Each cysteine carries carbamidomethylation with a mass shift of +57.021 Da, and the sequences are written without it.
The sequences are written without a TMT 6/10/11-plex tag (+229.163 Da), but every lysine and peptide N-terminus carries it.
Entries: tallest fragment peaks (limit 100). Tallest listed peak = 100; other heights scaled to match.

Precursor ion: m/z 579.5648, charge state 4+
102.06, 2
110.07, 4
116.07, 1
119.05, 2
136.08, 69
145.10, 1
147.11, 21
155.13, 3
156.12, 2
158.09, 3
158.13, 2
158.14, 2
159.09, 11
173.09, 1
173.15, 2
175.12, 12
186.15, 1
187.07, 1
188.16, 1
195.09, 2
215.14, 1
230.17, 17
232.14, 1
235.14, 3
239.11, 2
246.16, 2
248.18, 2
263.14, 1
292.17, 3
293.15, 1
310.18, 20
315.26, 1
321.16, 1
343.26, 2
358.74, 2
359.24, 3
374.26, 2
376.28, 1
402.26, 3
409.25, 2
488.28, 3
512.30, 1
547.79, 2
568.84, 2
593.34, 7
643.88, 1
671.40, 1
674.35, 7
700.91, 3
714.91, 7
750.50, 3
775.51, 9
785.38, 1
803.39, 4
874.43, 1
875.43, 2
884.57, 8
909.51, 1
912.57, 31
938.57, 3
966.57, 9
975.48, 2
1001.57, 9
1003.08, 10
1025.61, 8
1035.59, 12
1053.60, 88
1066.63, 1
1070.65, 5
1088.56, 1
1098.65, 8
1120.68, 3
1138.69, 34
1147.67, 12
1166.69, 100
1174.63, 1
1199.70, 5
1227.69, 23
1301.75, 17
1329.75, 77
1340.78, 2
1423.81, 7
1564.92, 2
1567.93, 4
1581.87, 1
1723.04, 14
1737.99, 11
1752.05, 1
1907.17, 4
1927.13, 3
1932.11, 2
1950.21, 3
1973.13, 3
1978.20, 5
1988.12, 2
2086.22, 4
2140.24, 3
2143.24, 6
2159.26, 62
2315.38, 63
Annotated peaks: 175.12 (y1), 246.16 (y2), 359.24 (y3), 488.28 (y4), 674.35 (y6), 803.39 (y7), 874.43 (y8), 975.48 (y9), 1088.56 (y10), 775.51 (b3), 912.57 (b4), 1098.65 (b5), 1227.69 (b6), 1340.78 (b7), 158.09 (y1-NH3), 785.38 (y7-H2O), 1423.81 (b8-H2O), 884.57 (a4), 1070.65 (a5), 1199.70 (a6), 102.06 (imm(E)), 110.07 (imm(H)), 159.09 (imm(W)), 230.17 (tag ion)
Candidates:
  STKHWELTAEGEEIAR, 0.90
Mods: only the fixed ones; Precursor error: -1.0 ppm; Explained intensity: 18%; Cleavages seen: 12 of 15; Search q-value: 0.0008; Source protein: Phenylalanine--tRNA ligase alpha subunit (FARSA, Q9Y285); Protein positions: 57-72; Neutral mass: 2314.230 Da; Residues the ladder does not order: S1-K3, G11-E12

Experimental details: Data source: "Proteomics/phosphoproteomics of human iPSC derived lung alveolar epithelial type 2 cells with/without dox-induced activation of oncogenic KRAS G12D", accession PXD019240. Sample species: Homo sapiens. Conditions of this sample: strain: iPSC line with NKX2-1 GFP and SFTPC tdTomato reporters; material: iPSC-derived alveolar epithelial type 2 cells; genotype: doxycycline-inducible KRAS G12D in AAVS1; extract: whole proteome; tmt mix: doxycycline vs vehicle. Digestion of the proteins employed trypsin. The data come from Q Exactive HF-X. Fragment m/z values are singly charged equivalents where a charge could be assigned, and as recorded otherwise.